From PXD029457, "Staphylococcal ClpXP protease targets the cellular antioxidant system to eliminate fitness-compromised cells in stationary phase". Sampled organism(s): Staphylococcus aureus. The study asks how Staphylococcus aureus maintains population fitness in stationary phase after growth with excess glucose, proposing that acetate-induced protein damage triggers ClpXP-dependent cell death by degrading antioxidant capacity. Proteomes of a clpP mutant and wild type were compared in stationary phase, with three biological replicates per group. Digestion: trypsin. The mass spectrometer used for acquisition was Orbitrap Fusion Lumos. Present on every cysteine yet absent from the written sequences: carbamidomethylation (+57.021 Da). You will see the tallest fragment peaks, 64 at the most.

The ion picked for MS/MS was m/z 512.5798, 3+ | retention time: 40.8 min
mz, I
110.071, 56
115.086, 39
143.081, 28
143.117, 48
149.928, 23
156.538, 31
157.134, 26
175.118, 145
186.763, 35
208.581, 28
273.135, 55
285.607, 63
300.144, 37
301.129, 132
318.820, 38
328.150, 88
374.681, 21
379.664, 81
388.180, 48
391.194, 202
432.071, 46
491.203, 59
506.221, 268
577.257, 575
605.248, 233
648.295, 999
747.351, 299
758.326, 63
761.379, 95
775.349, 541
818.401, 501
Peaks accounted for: y1 +R = 175.118 | y3 +TD = 391.194 | y4 +D = 506.221 | y5 +A = 577.257 | y6 +A = 648.295 | y7 +I = 761.379 | y8 +G = 818.401 | b2 +HY = 301.129 | b3 +W[+3.9949] = 491.203 | b4 +N = 605.248 | b6 +IG = 775.349 | b6(2+) = 388.180 | b6-17 = 758.326 | b6-17(2+) = 379.664 | a2 = 273.135 | int(AA-28) = 115.086 | int(AA) = 143.081 | imm. H = 110.071
Top candidate: HYW[+3.9949]NIGIAADTDR 90%
Modifications: oxidation to kynurenine on W3; Calculated monoisotopic mass: 1534.7165 Da; Error: +0.7 ppm; Cleavages seen: 10 of 12; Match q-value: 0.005; Species: Staphylococcus aureus; Measured neutral mass: 1534.718 Da; Order not shown by the fragments: H1-Y2, T11-D12